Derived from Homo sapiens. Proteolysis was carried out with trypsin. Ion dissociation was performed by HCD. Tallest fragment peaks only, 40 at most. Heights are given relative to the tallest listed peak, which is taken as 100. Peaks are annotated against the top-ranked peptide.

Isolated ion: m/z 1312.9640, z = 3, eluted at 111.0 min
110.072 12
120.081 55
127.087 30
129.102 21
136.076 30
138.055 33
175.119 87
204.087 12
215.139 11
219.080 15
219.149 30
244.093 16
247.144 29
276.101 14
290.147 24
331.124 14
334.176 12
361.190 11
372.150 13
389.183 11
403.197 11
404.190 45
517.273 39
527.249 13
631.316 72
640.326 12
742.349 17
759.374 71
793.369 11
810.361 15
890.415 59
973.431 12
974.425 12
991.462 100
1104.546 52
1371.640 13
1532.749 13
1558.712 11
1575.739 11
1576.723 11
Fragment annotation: y1 175.119, y2 290.147, y3 404.190, y4 517.273, y5 631.316, y6 759.374, y7 890.415, y8 991.462, y9 1104.546, b2 247.144, b3 334.176, b9 810.361, b10 973.431, y6-NH3 742.349, b4-H2O 403.197, a2 219.149, internal LT 215.139, internal NE 244.093, internal ASDG 331.124, internal AGNE 372.150, Imm-F 120.081, Imm-Y 136.076
Proposed peptide: FVSSSSSGAYGGGYGGVLTASDGLLAGNEK(+43.01)LTMQNLNDR (probable)
Chemical formula: C166H262N48O61S | Protein match: Keratin, type I cytoskeletal 19 (KRT19, P08727) | Residues: 52-90 | Species: Homo sapiens | Measured neutral mass: 3935.870 Da